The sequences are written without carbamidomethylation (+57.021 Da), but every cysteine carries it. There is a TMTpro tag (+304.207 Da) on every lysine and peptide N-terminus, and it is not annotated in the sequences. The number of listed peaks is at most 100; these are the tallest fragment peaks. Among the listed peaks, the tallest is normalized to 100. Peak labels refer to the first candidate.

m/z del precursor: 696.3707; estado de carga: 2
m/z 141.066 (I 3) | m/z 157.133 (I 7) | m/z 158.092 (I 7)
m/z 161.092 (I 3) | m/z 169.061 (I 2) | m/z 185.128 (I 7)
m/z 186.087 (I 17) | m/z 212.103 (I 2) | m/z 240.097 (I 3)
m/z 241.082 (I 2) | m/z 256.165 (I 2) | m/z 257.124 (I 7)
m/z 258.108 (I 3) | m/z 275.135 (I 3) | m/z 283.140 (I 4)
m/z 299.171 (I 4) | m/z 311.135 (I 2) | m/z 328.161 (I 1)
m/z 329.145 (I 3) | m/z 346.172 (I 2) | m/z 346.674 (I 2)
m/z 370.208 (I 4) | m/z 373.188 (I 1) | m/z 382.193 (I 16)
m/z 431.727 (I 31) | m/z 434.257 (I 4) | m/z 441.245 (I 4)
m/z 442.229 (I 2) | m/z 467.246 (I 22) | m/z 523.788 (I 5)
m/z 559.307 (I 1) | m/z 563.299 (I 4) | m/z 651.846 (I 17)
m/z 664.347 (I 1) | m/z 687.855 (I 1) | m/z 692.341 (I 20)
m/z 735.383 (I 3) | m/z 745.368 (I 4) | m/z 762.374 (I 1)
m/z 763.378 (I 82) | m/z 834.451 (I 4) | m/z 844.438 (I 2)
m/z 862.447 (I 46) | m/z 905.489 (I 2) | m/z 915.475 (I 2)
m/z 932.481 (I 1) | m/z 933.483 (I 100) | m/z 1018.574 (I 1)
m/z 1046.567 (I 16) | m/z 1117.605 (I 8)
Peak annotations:
157.13	internal AI-CO
158.09	internal AN-CO
161.09	y2
185.13	internal AI
186.09	internal AN
256.17	internal AIA
257.12	y3-H2O
258.11	y3-NH3
275.14	y3
299.17	internal IAN
328.16	y4-H2O
329.15	y4-NH3
346.17	y4
370.21	internal AIAN
434.26	b1
442.23	y5-NH3
563.30	b2
664.35	a3
687.86	prec-NH3++
692.34	b3
735.38	a4
745.37	b4-H2O
763.38	b4
834.45	a5
844.44	b5-H2O
862.45	b5
905.49	a6
915.48	b6-H2O
933.48	b6
1018.57	a7
1046.57	b7
1117.61	b8
Rank 1: EEEAVAIANAA [99%]
Elemental formula: C53[13C]7H99N13[15N]2O22
Theoretical neutral mass: 1390.7265 Da
Precursor error: +0.3 ppm
Explained intensity: 76%
Bonds covered: 9 of 10
Protein match: Succinate-semialdehyde dehydrogenase, mitochondrial (Aldh5a1, Q8BWF0)
Residues: 440-450
Neutral mass: 1390.727 Da
Peptide ends: one end was not made by the enzyme
Residues whose order the peaks leave open: none

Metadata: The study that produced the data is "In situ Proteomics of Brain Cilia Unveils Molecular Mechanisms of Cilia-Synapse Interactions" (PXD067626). The origin of the sample is Mus musculus. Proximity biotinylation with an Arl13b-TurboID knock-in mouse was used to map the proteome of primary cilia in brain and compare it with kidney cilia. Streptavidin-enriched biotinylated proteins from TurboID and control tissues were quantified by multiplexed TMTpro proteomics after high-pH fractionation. The sample: extract: streptavidin-enriched biotinylated proteins; fraction: fraction 1. Enzymatic digestion was performed using trypsin. The spectra were recorded with HCD fragmentation.